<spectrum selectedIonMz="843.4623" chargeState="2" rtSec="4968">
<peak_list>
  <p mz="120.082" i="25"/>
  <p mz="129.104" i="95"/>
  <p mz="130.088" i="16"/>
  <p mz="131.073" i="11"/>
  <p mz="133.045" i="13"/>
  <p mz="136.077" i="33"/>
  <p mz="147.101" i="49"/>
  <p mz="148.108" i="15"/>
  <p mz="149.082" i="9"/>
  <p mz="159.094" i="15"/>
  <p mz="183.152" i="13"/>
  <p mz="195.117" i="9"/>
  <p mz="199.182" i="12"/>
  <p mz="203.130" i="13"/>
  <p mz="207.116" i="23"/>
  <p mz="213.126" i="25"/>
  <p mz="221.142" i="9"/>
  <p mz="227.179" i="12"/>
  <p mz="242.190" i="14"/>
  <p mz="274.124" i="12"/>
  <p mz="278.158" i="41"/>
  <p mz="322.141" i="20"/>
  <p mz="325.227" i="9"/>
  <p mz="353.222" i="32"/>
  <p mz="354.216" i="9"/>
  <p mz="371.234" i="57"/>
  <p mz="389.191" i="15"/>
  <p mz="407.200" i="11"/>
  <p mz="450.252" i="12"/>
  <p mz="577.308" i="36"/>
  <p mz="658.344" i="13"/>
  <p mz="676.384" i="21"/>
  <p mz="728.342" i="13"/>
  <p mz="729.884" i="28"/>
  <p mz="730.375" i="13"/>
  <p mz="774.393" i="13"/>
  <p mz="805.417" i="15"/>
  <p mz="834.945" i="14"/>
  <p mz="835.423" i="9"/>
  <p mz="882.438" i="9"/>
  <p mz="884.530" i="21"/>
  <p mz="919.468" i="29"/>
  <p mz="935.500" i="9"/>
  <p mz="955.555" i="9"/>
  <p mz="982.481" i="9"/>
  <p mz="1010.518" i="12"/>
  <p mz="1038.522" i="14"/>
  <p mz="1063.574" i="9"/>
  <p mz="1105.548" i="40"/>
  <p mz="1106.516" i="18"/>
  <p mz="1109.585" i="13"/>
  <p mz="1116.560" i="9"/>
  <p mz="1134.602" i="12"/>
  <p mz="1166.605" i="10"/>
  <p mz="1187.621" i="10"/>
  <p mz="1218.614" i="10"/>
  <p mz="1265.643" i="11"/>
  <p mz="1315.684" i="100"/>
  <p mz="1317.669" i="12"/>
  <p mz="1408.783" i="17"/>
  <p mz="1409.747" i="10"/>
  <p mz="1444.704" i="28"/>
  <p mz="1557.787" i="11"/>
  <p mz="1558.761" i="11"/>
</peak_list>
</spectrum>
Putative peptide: KLEPIWNEVGLEMK
Probability correct: 99%
Backbone bonds with an ion: 12 of 13
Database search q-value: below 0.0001
Observed mass: 1684.910 Da
Order not fixed by the main ion series: M13-K14
Annotated peaks:
| m/z | ion |
|---|---|
| 129.104 | y(1)-H2O+ |
| 130.088 | y(1)-NH3+ |
| 159.094 | immonium W |
| 242.190 | b(2)+ |
| 278.158 | y(2)+ |
| 353.222 | b(3)-H2O+ |
| 371.234 | b(3)+ |
| 389.191 | y(3)-H2O+ |
| 407.200 | y(3)+ |
| 577.308 | y(5)+ |
| 658.344 | y(11)++ |
| 676.384 | y(6)+ |
| 805.417 | y(7)+ |
| 834.945 | precursor-NH3++ |
| 919.468 | y(8)+ |
| 1010.518 | b(8)+ |
| 1105.548 | y(9)+ |
| 1109.585 | b(9)+ |
| 1166.605 | b(10)+ |
| 1218.614 | y(10)+ |
| 1315.684 | y(11)+ |
| 1408.783 | b(12)+ |
| 1444.704 | y(12)+ |
| 1557.787 | y(13)+ |

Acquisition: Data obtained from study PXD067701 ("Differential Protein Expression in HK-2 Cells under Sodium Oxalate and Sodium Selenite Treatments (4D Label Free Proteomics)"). Sample organism: Homo sapiens. Experimental condition: strain: HK-2; material: cells. Peptides were produced with trypsin as the protease. Acquired on Q Exactive with HCD.